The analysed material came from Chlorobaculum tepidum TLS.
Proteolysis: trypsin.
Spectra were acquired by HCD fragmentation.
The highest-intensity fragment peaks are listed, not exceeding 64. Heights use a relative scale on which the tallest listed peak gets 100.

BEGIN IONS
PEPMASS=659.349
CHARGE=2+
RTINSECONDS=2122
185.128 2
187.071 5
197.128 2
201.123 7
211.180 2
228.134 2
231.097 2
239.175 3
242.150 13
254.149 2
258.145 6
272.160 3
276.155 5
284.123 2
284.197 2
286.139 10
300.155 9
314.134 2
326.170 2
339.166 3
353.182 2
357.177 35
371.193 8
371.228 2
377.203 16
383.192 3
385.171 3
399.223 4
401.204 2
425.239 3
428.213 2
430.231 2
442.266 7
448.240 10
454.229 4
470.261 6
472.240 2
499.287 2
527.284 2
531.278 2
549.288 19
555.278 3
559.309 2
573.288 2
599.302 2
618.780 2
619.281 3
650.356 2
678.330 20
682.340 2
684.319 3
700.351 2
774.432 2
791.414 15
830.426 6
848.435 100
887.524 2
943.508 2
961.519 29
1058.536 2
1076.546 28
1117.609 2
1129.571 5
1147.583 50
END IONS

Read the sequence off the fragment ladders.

Charge 2+ and m/z 659.349 put the neutral mass of the precursor at 1316.683 Da.

y series, C-terminal end first, starting from the mass of water plus a proton (19.018):
y2 276.155: +257.137 = possibly E + K, or R + T (order not shown)
y3 377.203: +101.048 = T
y4 448.240: +71.037 = A
y5 549.288: +101.048 = T
y6 678.330: +129.042 = E
y7 791.414: +113.084 = L/I
y8 848.435: +57.021 = G
y9 961.519: +113.084 = L/I
y10 1076.546: +115.027 = D
y11 1147.583: +71.037 = A
From the last y ion up to MH+: 170.11 = possibly A + V, or G + L/I (order not shown)

Start at 1.007 (a proton) and follow the b series from the N-terminus:
b(n) 242.150: +241.143 = possibly L/I + Q (order not shown)
b(n) 357.177: +115.027 = D
b(n) 470.261: +113.084 = L/I
b(n) 527.284: +57.023 = G

Partial sequence: [gap 170.11]ADLGLETAT[gap 257.137]. Leu and Ile weigh the same, so both are written L.

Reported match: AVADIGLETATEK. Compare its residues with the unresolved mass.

170.11: AV, 170.106 by calculation
257.137: EK, 257.138 by calculation
Calculated mass 1316.682 Da; observed 1316.683 Da.

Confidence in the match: 0.99
Fragment matches:
187.071,internal AD
231.097,internal ET
242.150,b3
258.145,y2-H2O
276.155,y2
284.197,internal IGL
286.139,internal VAD
300.155,internal ADI
339.166,b4-H2O
357.177,b4
377.203,y3
399.223,internal VADI
401.204,internal GLET
430.231,y4-H2O
442.266,a5
448.240,y4
470.261,b5
499.287,a6
527.284,b6
531.278,y5-H2O
549.288,y5
678.330,y6
791.414,y7
830.426,y8-H2O
848.435,y8
943.508,y9-H2O
961.519,y9
1058.536,y10-H2O
1076.546,y10
1129.571,y11-H2O
1147.583,y11